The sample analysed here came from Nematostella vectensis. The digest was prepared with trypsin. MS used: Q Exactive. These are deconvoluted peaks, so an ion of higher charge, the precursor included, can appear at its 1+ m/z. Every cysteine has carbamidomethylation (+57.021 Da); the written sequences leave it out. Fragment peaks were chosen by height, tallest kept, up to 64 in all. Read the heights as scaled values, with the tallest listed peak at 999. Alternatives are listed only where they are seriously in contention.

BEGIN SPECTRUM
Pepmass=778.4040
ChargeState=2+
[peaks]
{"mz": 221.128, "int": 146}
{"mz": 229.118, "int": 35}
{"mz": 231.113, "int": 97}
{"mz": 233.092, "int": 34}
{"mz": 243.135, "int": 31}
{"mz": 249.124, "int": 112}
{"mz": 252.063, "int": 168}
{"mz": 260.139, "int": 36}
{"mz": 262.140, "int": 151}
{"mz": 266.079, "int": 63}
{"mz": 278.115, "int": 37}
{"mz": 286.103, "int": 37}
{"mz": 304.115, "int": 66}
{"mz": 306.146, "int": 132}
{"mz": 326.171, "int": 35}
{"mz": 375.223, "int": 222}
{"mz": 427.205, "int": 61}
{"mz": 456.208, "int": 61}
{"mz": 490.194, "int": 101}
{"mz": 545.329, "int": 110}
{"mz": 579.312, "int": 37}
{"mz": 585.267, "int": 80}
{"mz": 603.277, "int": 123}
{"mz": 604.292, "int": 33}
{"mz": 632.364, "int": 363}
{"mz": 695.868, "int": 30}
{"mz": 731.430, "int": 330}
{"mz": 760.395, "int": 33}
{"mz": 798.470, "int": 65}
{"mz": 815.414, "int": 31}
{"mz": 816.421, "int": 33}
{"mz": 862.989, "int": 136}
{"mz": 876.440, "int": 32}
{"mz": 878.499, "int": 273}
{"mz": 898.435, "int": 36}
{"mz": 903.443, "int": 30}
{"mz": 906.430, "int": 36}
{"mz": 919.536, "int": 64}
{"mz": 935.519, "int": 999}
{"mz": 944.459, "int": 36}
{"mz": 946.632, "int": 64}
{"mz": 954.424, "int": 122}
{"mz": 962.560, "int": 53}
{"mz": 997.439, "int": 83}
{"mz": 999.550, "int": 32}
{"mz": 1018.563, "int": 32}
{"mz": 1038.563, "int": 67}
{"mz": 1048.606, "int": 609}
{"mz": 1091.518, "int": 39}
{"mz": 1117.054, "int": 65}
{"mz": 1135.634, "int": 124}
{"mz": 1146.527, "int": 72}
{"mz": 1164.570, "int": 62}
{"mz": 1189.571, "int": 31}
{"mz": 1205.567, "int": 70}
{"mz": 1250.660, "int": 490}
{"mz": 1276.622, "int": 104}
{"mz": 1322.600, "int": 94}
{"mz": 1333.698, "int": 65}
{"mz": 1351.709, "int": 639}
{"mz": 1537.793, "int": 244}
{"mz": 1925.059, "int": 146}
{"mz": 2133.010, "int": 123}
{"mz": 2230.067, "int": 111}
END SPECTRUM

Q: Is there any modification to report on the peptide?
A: Yes, deamidation on N4.

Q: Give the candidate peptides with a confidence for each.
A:
  GFTN(deam)SLGFVSGIIDK, very strong

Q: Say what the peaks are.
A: 262.140 is y2, 375.223 is y3, 545.329 is y5, 632.364 is y6, 731.430 is y7, 878.499 is y8, 935.519 is y9, 1048.606 is y10, 1135.634 is y11, 1250.660 is y12, 1351.709 is y13, 306.146 is b3, 1333.698 is y13-H2O, 490.194 is b5-H2O, 603.277 is b6-H2O, 906.430 is b9-H2O, 221.128 is int FT-CO, 229.118 is int ID, 231.113 is int FT-H2O, 249.124 is int FT, 286.103 is int TN(deam)S-H2O, 304.115 is int TN(deam)S

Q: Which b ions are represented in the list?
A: b3.

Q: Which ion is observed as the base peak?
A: Identity of m/z 935.519: y9 - the last 9 residues (GFVSGIIDK), charge 1+.

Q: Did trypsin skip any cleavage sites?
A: Missed cleavages: none.